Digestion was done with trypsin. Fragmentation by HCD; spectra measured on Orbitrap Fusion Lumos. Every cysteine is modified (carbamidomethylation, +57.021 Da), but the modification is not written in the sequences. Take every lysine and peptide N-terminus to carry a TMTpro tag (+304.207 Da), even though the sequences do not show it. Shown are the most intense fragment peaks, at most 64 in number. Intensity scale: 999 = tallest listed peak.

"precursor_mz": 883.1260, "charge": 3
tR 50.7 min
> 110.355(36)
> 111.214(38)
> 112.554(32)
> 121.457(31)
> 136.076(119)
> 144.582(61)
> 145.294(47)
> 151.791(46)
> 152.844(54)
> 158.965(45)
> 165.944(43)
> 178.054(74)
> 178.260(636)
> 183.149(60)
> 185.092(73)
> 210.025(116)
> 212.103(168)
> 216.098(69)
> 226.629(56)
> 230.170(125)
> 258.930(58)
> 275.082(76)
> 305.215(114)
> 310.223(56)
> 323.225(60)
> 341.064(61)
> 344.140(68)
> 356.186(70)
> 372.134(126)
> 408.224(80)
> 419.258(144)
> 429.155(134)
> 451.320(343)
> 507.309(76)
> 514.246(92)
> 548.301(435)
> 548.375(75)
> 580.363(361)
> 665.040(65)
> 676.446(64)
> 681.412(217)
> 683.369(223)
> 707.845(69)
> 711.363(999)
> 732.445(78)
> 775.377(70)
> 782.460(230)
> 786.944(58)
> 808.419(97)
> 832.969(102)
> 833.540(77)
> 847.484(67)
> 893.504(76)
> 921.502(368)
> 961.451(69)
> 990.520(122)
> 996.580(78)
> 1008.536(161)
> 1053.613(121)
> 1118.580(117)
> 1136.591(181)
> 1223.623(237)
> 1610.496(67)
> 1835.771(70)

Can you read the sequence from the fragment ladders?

Precursor: m/z 883.1260; charge: 3+; neutral mass: 2646.356 Da.

y series from the C-terminal end, starting value H2O + H+ (19.018):
y1 451.320: +432.302 = K(+304.21)
y2 580.363: +129.043 = E
y3 681.412: +101.049 = T
y4 782.460: +101.048 = T
y? 1053.613: +271.153 = a stretch that the mass alone does not identify
Beyond the last y ion, up to the whole peptide (MH+): 1593.75 = a stretch that the mass alone does not identify

From a start of one proton (1.007), the b ions read from the N-terminal end:
b1 419.258: +418.251 = N with the terminal +304.21
b2 548.301: +129.043 = E
b3 711.363: +163.062 = Y
b4 808.419: +97.056 = P
b5 921.502: +113.083 = L/I
b6 1008.536: +87.034 = S
b7 1136.591: +128.055 = Q
b8 1223.623: +87.032 = S

Across the two ladders, b 1223.623 to the complement of y 1053.613: 371.13 = a stretch that the mass alone does not identify

These steps get as far as NEYPLSQS<gap 371.13><gap 271.153>TTEK, leaving the gaps open. Any L could be I.

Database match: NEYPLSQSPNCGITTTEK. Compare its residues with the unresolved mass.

PNC(cam) accounts for the 371.13 gap (calc. 371.126).
GIT accounts for the 271.153 gap (calc. 271.153).
The peptide's calculated mass is 2646.346 Da.

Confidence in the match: almost certain, 99%
Explained peaks: Imm-Y (136.076) | internal SP (185.092) | internal PN (212.103) | internal SQ (216.098) | internal NC (275.082) | tag ion (305.215) | internal PNC (372.134) | b1 (419.258) | internal PNCG (429.155) | y1 (451.320) | b2 (548.301) | y2 (580.363) | y3 (681.412) | a3 (683.369) | b3 (711.363) | y4 (782.460) | b4 (808.419) | a5 (893.504) | b5 (921.502) | b6-H2O (990.520) | b6 (1008.536) | y7 (1053.613) | b7-H2O (1118.580) | b7 (1136.591) | b8 (1223.623)